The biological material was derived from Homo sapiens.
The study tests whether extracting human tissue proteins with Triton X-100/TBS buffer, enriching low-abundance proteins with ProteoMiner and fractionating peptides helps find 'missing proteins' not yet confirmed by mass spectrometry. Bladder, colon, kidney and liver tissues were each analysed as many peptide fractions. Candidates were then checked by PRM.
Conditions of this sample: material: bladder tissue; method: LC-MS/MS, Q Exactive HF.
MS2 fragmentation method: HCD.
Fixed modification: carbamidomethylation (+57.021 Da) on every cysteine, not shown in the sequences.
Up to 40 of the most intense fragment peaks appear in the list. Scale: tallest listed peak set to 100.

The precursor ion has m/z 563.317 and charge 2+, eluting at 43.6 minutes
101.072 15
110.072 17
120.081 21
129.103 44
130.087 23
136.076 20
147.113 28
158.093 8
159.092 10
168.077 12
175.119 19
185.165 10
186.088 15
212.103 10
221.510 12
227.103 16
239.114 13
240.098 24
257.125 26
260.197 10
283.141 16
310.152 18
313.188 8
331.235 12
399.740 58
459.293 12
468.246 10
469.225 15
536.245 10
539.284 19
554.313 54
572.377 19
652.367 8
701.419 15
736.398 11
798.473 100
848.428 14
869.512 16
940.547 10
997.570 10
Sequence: QGAAPEIQALK
Est. probability: 99%
Modified residues: none
Formula: C49H84N14O16
Monoisotopic mass: 1124.6190 Da
Matched intensity: 80%
Bonds covered: 10 of 10
Source protein: Protein Hook homolog 3 (HOOK3, Q86VS8)
Organism: Homo sapiens
Observed mass: 1124.619 Da
Peaks accounted for:
m/z 798.47: y7
m/z 399.74: y7++
m/z 554.31: p-H2O++
m/z 129.10: y1-H2O
m/z 147.11: y1
m/z 257.13: b3
m/z 240.10: b3-NH3
m/z 130.09: y1-NH3
m/z 572.38: y5
m/z 539.28: internal-PEIQA
m/z 310.15: b4-H2O
m/z 227.10: internal-PE
m/z 869.51: y8
m/z 101.07: a1
m/z 701.42: y6
m/z 186.09: b2
m/z 848.43: b9-H2O
m/z 239.11: b3-H2O
m/z 459.29: y4
m/z 331.24: y3
m/z 168.08: b2-H2O
m/z 260.20: y2
m/z 940.55: y9
m/z 536.25: b6-H2O
m/z 468.25: internal-PEIQ
m/z 997.57: y10
m/z 313.19: internal-IQA
m/z 652.37: internal-PEIQAL
m/z 158.09: a2